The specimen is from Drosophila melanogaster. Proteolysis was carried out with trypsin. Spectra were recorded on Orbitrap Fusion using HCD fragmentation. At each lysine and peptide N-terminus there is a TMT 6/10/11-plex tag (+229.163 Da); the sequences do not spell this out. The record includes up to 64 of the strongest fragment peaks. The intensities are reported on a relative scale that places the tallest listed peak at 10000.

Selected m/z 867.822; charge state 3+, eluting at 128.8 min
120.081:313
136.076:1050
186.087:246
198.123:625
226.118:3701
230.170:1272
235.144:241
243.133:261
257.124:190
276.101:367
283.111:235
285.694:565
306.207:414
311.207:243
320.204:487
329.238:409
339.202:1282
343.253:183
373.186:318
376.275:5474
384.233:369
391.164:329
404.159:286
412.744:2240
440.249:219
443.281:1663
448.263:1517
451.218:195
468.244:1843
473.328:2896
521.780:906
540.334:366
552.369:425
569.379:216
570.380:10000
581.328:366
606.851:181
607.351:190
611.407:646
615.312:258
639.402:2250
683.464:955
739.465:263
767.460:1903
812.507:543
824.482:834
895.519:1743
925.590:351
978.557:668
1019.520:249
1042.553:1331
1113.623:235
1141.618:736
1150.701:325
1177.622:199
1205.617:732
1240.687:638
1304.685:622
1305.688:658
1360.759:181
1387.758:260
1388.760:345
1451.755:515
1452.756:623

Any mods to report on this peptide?
Yes, this peptide has oxidation on M8.

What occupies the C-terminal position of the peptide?
Lysine, symbol K.

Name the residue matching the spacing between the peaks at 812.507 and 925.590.
The separation is 113.083, consistent with leucine or isoleucine (L/I) at residue mass 113.084.

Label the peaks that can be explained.
imm. F	120.081
imm. Y	136.076
internal QG	186.087
internal PQ-CO	198.123
internal PQ	226.118
cleaved tag	230.170
internal IE	243.133
internal QGA	257.124
internal GAM(+15.99)	276.101
y3 2+	285.694
b1	329.238
internal PQI	339.202
internal FPQ	373.186
y1	376.275
internal QGAM(+15.99)	404.159
b2	443.281
internal PQIE	468.244
y2	473.328
b3	540.334
y3-H2O	552.369
y3	570.380
internal PQIEI	581.328
a4	611.407
b4	639.402
y4	683.464
a5	739.465
b5	767.460
y5	812.507
b6	824.482
b7	895.519
y6	925.590
b8-CH4SO	978.557
b8	1042.553
b9-CH4SO	1141.618
y8	1150.701
a9	1177.622
b9	1205.617
b10-CH4SO	1240.687
b10	1304.685
b10 M+1	1305.688
b11-CH4SO	1387.758
b11-CH4SO M+1	1388.760
b11	1451.755
b11 M+1	1452.756

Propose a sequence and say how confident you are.
VNPVQGAM(+15.99)YVFPQIEIPPK
Reliability: 99%

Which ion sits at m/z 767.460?
Identity of m/z 767.460: b5 - the first 5 residues (VNPVQ), charge 1+.